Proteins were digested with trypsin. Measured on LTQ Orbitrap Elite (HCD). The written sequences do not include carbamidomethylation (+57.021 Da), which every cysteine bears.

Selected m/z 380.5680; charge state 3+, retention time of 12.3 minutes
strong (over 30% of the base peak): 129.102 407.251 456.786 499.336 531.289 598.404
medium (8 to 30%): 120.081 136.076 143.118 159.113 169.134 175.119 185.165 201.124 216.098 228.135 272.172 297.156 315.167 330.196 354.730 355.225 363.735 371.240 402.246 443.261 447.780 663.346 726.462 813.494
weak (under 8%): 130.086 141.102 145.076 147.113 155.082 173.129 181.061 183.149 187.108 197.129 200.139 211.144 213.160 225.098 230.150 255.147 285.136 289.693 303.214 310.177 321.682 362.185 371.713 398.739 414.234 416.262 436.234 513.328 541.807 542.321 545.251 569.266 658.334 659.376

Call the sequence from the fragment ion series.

The neutral mass of the precursor (m/z 380.5680, 3+) is 1138.682 Da.

y fragments, read from the C-terminus, starting with one water and one proton (19.018):
y1 175.119: +156.101 = R
y2 272.172: +97.053 = P
y3 371.240: +99.068 = V
y4 499.336: +128.096 = K
y5 598.404: +99.068 = V
y6 726.462: +128.058 = Q
y7 813.494: +87.032 = S
MH+ - last y ion: 326.20 = a stretch that the mass alone does not identify

b series, reading in from the N-terminus, initial value a proton (1.007):
b? 228.135: +227.128 = perhaps A + R, or L/I + N, or Q + V (order unknown)
b? 414.234: +186.099 = perhaps W, or S + V (order unknown)

From b 228.135, y 813.494 and the neutral mass: 99.07 = V

These steps get as far as [227.128 Da]VSQVKVPR, leaving the gaps open.

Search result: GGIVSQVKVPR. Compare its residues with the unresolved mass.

The gap of 227.128 is GGI, calculated 227.127.
Peptide mass: 1138.682 Da (calculated).

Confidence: 99%
Peak identities: 175.119: y1 +R, 272.172: y2 +P, 371.240: y3 +V, 499.336: y4 +K, 598.404: y5 +V, 726.462: y6 +Q, 363.735: y6++, 813.494: y7 +S, 407.251: y7++, 456.786: y8++ +V, 513.328: y9++ +I, 228.135: b3 +GGI, 414.234: b5 +VS, 255.147: y2-NH3, 355.225: y6-NH3++, 398.739: y7-NH3++, 447.780: y8-H2O++, 200.139: a3, 159.113: int VS-CO, 169.134: int VP-CO, 185.165: int IV-CO, 187.108: int VS, 197.129: int VP, 213.160: int IV, 216.098: int SQ, 297.156: int VSQ-H2O, 315.167: int VSQ, 443.261: int SQVK